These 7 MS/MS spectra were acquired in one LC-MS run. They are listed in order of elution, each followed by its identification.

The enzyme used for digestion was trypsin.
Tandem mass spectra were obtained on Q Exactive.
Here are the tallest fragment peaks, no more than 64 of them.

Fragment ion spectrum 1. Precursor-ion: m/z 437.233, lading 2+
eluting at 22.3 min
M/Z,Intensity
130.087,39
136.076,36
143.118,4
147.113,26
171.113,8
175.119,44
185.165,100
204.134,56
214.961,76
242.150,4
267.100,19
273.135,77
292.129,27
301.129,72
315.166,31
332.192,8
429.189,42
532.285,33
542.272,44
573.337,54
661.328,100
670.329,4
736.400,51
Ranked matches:
  HYGALQGK | 95%
Assignments: 130.09 -> y1-NH3; 136.08 -> immonium Y; 147.11 -> y1; 204.13 -> y2; 242.15 -> int LQ; 273.14 -> a2; 292.13 -> int YGA; 301.13 -> b2; 315.17 -> y3-NH3; 332.19 -> y3; 429.19 -> b4; 542.27 -> b5; 573.34 -> y6; 670.33 -> b6; 736.40 -> y7

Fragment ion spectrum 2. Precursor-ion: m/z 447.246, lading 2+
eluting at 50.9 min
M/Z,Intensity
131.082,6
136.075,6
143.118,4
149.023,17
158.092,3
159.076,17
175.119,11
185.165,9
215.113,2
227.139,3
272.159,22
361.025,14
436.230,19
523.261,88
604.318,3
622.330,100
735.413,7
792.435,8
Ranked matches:
  TGIVSGFGR | 98%
Assignments: 131.08 -> a2; 158.09 -> y1-NH3; 159.08 -> b2; 175.12 -> y1; 215.11 -> y2-NH3; 272.16 -> b3; 436.23 -> y4; 523.26 -> y5; 604.32 -> y6-H2O; 622.33 -> y6; 735.41 -> y7; 792.44 -> y8

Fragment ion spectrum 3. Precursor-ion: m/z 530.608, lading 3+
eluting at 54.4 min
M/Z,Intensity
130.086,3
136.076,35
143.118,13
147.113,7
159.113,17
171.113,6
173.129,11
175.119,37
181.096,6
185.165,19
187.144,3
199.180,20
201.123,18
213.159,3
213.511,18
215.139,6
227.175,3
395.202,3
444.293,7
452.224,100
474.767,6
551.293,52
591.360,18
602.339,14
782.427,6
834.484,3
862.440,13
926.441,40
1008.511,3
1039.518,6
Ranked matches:
  LLM(+15.99)AHGATDIVGYGR | 98%
Assignments: 136.08 -> immonium Y; 175.12 -> y1; 185.17 -> int IV-CO; 199.18 -> a2; 213.16 -> int IV; 227.18 -> b2; 395.20 -> y3; 452.22 -> y4; 551.29 -> y5; 862.44 -> y8-H2O; 926.44 -> b9; 1008.51 -> y10; 1039.52 -> b10

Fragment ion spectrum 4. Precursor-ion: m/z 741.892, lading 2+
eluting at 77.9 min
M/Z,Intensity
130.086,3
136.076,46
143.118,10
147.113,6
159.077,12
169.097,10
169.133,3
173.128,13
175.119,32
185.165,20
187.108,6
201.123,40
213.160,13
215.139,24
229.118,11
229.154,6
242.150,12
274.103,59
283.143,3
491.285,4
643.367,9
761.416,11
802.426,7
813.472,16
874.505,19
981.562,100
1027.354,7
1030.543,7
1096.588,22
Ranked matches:
  TGDIDPAAVFHLAR | 99%
Assignments: 159.08 -> b2; 169.10 -> int PA; 175.12 -> y1; 201.12 -> int DI-CO; 229.12 -> int DI; 242.15 -> int AAV; 274.10 -> b3; 491.29 -> y9^2; 643.37 -> y5; 813.47 -> y7; 981.56 -> y9; 1096.59 -> y10

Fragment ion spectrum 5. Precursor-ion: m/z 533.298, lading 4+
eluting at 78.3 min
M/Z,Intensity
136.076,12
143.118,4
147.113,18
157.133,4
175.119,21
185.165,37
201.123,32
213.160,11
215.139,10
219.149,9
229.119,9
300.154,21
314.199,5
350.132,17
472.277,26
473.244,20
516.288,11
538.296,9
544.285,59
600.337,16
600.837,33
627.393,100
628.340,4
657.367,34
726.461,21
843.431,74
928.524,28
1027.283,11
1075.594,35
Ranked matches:
  RTNTALADLVFSDVPGRVAK | 90%
Assignments: 147.11 -> y1; 185.17 -> int LV-CO; 201.12 -> y2-NH3; 213.16 -> int LV; 229.12 -> int DL; 300.15 -> int LAD; 314.20 -> y6^2; 350.13 -> int FSD; 473.24 -> b4; 516.29 -> a5; 538.30 -> y10^2; 544.29 -> b5; 627.39 -> y6; 657.37 -> b6; 726.46 -> y7; 843.43 -> b8; 928.52 -> y9; 1075.59 -> y10

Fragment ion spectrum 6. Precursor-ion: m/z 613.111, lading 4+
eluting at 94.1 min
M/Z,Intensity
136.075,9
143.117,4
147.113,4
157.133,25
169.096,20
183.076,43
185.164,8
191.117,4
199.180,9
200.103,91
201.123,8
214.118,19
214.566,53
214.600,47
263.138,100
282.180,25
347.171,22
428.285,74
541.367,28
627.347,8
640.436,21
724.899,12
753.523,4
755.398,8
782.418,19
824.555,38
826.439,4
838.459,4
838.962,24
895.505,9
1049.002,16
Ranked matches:
  AAALNM(+15.99)IPTKTGAAQAVALVLPALK | 90%
Assignments: 147.11 -> y1; 200.10 -> int GAA; 214.12 -> b3; 282.18 -> int LPA; 428.29 -> y4; 541.37 -> y5; 640.44 -> y6; 753.52 -> y7; 824.56 -> y8

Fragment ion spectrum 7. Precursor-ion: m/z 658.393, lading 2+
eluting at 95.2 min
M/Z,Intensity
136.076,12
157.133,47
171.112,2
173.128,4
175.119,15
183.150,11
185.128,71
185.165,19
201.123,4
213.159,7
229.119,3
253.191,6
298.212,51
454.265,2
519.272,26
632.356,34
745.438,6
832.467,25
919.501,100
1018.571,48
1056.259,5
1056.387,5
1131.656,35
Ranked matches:
  AILVSSLLAC(+57.02)RL | 99%
Assignments: 157.13 -> a2; 173.13 -> int SL-CO; 185.13 -> b2; 185.17 -> int LV-CO; 201.12 -> int SL; 213.16 -> int LV; 298.21 -> b3; 519.27 -> y4; 632.36 -> y5; 745.44 -> y6; 832.47 -> y7; 919.50 -> y8; 1018.57 -> y9; 1131.66 -> y10